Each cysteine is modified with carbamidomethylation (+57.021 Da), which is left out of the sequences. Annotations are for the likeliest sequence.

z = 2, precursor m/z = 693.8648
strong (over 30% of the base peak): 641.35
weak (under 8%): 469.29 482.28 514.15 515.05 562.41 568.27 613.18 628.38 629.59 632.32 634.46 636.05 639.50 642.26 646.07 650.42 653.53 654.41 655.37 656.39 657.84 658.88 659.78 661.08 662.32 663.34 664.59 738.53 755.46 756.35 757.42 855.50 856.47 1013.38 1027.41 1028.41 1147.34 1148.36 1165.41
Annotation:
ion	m/z
y6	655.37
y7	756.35
y8	855.50
y10	1027.41
b11	1165.41
b6-H2O	613.18
b11-H2O	1147.34
y7 isotope	757.42
y10 isotope	1028.41
Leading candidate: ETEGDVTSVK(+4.03)DAK(+4.03)
ID confidence: very likely, 90%
Intensity explained: 13%
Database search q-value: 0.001
Protein: T-complex protein 1 subunit theta (CCT8, P50990)
Position in protein: 226-238
Precursor neutral mass: 1385.715 Da

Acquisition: Species: Homo sapiens. Experimental condition: strain: RPE-1; material: cell lysate; extract: GFP nanotrap immunoprecipitation; silac channels: GFP (light), GFP-SNX3 (medium), GFP-SNX12 (heavy). The proteins had been digested by trypsin. Fragmentation was carried out by CID, with LTQ Orbitrap Velos as the instrument. Low-resolution MS/MS; allow 0.5 m/z on fragment masses.